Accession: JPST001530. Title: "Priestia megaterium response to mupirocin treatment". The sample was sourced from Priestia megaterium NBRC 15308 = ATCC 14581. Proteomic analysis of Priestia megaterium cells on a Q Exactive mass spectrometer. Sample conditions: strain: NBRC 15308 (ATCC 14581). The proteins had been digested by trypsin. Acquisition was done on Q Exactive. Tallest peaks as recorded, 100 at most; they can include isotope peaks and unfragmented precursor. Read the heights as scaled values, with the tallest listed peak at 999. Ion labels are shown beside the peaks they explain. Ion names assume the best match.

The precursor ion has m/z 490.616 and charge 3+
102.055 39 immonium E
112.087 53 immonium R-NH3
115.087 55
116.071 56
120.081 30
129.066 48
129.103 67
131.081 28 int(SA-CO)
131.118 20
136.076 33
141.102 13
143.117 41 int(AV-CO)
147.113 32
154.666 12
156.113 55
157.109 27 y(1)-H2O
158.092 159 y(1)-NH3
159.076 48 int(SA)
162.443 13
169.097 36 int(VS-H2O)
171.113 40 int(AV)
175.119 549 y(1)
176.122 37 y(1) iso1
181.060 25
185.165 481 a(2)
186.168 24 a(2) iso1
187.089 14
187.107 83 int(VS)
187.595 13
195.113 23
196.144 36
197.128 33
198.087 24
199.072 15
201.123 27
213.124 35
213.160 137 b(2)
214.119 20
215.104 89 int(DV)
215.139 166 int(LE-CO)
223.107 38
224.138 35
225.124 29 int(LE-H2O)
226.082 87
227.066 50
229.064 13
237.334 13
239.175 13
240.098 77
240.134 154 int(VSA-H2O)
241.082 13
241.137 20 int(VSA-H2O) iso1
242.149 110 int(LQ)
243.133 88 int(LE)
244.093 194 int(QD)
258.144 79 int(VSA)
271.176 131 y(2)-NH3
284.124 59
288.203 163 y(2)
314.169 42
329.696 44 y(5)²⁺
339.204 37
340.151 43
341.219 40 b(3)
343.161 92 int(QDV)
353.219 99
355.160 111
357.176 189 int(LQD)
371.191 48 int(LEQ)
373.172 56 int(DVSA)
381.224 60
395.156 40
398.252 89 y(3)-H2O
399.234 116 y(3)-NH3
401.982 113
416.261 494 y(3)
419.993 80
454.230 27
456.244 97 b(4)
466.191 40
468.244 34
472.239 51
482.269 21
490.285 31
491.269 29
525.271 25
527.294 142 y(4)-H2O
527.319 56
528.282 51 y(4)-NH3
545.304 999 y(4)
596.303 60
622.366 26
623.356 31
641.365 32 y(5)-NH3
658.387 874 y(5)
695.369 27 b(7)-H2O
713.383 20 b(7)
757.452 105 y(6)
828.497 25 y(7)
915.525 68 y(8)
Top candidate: VLQDVSAVLEQLR (99%)
PTMs: none | Calculated monoisotopic mass: 1468.8249 Da | Intensity explained: 75% | Cleavages seen: 11 of 12 | Protein: Small GTP-binding domain protein (BG04_3750, A0A0B6APF8) | Protein positions: 592-604 | Residues whose order the peaks leave open: V1-L2